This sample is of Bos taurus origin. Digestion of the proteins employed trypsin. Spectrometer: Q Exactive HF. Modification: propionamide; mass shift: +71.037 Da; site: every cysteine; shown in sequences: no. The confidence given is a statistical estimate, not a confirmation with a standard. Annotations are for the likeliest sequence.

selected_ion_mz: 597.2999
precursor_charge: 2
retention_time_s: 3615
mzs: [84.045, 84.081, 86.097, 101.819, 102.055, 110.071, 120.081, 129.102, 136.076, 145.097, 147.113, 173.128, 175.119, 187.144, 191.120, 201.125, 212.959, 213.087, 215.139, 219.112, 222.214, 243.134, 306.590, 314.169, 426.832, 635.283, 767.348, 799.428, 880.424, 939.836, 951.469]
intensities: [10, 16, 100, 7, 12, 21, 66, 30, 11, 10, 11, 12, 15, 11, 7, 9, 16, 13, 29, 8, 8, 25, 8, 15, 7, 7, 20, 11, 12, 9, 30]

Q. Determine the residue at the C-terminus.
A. Residue: arginine (R).

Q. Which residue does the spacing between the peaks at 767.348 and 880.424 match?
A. Peak-to-peak difference 113.076; matches leucine or isoleucine (L/I), residue mass 113.084.

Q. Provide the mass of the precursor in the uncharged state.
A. Neutral mass: 1192.585 Da; formula: (m/z − 1.00728) × 2.

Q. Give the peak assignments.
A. 175.12 [y1], 767.35 [y5], 880.42 [y6], 951.47 [y7], 243.13 [b2], 314.17 [b3], 215.14 [a2], 84.05 [imm E-H2O], 86.10 [imm L/I], 102.06 [imm E], 136.08 [imm Y]

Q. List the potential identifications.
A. LEALDQWYR (very high, 98%)

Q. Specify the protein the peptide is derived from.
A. Uncharacterized protein (LOC516108, F1MEN1), residues 37 to 45.

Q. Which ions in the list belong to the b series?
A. b2 and b3.

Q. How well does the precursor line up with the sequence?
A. The mass error is -2.0 ppm, as the calculated m/z is 597.3011.